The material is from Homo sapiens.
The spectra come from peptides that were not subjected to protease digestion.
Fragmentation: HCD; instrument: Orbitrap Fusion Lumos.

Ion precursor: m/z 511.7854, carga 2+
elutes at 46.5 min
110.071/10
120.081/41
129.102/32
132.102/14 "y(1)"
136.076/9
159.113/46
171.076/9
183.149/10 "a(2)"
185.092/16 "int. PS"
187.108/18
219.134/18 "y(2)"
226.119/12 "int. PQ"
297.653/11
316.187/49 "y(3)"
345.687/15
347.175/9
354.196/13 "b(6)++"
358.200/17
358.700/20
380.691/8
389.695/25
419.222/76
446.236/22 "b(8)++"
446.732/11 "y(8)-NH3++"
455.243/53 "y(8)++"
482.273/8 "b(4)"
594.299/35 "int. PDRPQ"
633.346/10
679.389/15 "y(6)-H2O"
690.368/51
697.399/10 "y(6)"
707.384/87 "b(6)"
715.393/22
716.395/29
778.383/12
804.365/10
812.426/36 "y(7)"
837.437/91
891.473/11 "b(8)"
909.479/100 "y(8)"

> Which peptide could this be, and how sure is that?
1) LPDRPQPSL (99%)

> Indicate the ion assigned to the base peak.
The ion at m/z 909.479 is y(8), corresponding to the last 8 residues (PDRPQPSL), charge 1+.

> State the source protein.
Nuclear receptor subfamily 0 group B member 2 (NR0B2, Q15466), residues 135 to 143.

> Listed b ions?
b4, b6 and b8.